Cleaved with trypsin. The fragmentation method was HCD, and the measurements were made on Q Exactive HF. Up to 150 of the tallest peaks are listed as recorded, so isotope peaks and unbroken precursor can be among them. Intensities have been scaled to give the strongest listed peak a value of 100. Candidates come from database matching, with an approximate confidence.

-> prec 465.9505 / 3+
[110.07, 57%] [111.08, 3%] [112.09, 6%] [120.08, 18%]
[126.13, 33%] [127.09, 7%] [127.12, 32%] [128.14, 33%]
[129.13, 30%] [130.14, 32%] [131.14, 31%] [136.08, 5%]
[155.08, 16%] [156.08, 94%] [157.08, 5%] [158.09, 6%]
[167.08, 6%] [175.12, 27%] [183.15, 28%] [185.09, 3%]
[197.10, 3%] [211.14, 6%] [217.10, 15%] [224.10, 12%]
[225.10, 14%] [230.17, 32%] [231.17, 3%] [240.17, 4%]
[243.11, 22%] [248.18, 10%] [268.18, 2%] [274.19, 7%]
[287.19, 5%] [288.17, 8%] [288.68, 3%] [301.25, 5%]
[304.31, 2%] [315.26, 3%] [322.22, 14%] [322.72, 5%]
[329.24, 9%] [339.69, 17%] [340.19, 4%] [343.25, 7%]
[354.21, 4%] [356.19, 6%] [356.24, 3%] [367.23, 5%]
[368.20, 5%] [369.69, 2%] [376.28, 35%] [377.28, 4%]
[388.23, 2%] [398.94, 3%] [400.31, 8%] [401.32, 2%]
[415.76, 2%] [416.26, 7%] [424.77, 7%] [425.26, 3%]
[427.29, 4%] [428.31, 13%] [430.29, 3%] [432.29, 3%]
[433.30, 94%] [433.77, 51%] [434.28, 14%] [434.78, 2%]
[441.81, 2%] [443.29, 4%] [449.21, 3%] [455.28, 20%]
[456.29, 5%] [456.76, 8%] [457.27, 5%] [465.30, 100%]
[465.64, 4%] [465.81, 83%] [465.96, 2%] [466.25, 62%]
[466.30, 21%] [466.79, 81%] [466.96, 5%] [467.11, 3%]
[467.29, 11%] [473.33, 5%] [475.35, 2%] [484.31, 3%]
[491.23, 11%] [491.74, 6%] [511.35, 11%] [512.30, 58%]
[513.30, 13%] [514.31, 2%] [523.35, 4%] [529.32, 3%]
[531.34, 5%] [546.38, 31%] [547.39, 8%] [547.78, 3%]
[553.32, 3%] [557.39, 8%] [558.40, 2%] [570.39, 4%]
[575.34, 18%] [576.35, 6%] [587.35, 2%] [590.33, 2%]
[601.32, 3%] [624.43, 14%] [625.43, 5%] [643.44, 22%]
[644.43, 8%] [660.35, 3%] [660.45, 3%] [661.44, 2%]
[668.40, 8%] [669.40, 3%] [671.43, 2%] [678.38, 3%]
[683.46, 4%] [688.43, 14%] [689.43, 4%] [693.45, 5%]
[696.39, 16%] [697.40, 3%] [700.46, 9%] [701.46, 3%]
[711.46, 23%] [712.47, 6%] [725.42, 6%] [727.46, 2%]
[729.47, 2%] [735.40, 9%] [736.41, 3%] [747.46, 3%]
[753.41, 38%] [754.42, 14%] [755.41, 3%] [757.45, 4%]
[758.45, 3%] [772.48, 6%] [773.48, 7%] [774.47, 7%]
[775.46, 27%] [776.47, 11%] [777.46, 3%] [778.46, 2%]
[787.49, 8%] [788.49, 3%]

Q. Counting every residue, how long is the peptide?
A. It contains 11 residues.

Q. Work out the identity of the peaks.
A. 433.30 [y2], 512.30 [b4], 433.77 [y7-H2O++], 753.41 [b7], 376.28 [y1], 126.13 [reporter], 128.14 [reporter], 127.12 [reporter], 230.17 [whole tag], 130.14 [reporter], 546.38 [y3], 131.14 [reporter], 129.13 [reporter], 643.44 [y4], 455.28 [b3], 696.39 [b6], 754.42 [b7 isotope], 322.22 [y4++], 513.30 [b4 isotope], 735.40 [b7-H2O], 700.46 [y5], 547.39 [y3 isotope], 644.43 [y4 isotope], 787.49 [y6], 668.40 [a6], 322.72 [y4++ isotope], 456.29 [b3 isotope], 287.19 [b1], 377.28 [y1 isotope], 427.29 [a3], 669.40 [a6 isotope], 231.17 [whole tag isotope], 788.49 [y6 isotope], 736.41 [b7-H2O isotope], 697.40 [b6 isotope], 701.46 [y5 isotope], 678.38 [b6-H2O], 484.31 [a4], 514.31 [b4 2nd isotope]

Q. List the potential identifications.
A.
1. [TMT6plex]-GPAGPSGPIGK[TMT6plex]: 99%

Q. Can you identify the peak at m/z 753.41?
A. The ion b7 gives the peak at m/z 753.41; it corresponds to the first 7 residues (GPAGPSG), charge 1+.

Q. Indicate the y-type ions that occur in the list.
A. y1, y2, y3, y4, y5 and y6.

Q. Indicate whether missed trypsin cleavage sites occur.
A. No.